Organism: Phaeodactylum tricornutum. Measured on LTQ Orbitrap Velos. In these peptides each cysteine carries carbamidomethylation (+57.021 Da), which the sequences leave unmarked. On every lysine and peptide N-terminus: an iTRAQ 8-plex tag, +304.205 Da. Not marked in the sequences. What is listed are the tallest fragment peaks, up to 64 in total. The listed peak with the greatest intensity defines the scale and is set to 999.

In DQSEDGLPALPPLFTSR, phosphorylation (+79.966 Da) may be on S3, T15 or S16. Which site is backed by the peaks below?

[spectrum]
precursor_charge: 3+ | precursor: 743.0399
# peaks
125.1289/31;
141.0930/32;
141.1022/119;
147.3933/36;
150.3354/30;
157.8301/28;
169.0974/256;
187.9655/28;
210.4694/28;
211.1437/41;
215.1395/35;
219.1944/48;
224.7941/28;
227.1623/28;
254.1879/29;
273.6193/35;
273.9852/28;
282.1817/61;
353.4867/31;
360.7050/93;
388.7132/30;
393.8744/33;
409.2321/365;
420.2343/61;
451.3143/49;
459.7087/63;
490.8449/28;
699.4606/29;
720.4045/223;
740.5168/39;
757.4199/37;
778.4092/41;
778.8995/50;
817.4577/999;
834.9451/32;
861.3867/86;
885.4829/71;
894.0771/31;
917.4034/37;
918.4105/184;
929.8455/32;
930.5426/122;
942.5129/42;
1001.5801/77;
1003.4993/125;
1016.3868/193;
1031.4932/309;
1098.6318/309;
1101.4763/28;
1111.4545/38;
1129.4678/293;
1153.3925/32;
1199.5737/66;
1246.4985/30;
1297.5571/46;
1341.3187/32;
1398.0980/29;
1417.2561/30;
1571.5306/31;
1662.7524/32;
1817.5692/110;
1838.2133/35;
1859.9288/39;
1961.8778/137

On the basis of y7 2+ at 409.2321, y7 at 817.4577 and y10 at 1098.6318, the site that fits is S3, not T15. Fits S3, not S16: y7 2+ at 409.2321, y7 at 817.4577 and y10 at 1098.6318. The site is S3, that is, DQS(ph)EDGLPALPPLFTSR.

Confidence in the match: 99%
Assigned peaks: 141.1022 is int(PA-CO) | 169.0974 is int(PA) | 211.1437 is int(LP) | 282.1817 is int(LPA) | 360.7050 is y6 2+ | 409.2321 is y7 2+ | 420.2343 is b1 | 720.4045 is y6 | 817.4577 is y7 | 861.3867 is b5-H3PO4 | 918.4105 is b6-H3PO4 | 930.5426 is y8 | 1001.5801 is y9 | 1016.3868 is b6 | 1031.4932 is b7-H3PO4 | 1098.6318 is y10 | 1101.4763 is a7 | 1111.4545 is b7-H2O | 1129.4678 is b7 | 1199.5737 is b9-H3PO4 | 1297.5571 is b9